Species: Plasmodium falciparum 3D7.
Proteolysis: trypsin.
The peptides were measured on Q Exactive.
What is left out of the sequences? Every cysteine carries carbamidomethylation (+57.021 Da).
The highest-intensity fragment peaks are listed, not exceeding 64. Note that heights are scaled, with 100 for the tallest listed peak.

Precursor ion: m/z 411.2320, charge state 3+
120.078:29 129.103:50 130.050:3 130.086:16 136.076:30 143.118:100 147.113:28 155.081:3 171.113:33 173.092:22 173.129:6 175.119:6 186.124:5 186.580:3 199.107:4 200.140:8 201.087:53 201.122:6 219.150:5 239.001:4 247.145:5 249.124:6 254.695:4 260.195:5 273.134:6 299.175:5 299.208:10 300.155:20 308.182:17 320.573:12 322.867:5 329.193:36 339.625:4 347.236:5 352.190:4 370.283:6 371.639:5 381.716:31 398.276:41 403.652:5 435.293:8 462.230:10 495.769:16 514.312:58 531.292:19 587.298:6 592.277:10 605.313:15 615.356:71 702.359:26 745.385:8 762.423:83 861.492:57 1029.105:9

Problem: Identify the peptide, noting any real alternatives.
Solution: AVAEVFTGKPGR - 99%

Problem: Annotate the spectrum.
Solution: Imm-F = 120.078 | a2 = 143.118 | int(PG) = 155.081 | b2 = 171.113 | int(AE-CO) = 173.092 | y1 = 175.119 | int(GK) = 186.124 | int(AE) = 201.087 | int(VF-CO) = 219.150 | int(VF) = 247.145 | int(FT) = 249.124 | y6-H2O++ = 299.175 | int(VAE) = 300.155 | y6++ = 308.182 | y3 = 329.193 | y7++ = 381.716 | y9++ = 495.769 | y5 = 514.312 | y10++ = 531.292 | y6 = 615.356 | y7 = 762.423 | y8 = 861.492

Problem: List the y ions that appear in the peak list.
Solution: y1, y3, y5, y6, y7, y8, y9 and y10.

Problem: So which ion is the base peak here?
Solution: The peak at m/z 143.118 is a2: the first 2 residues (AV), charge 1+, minus CO.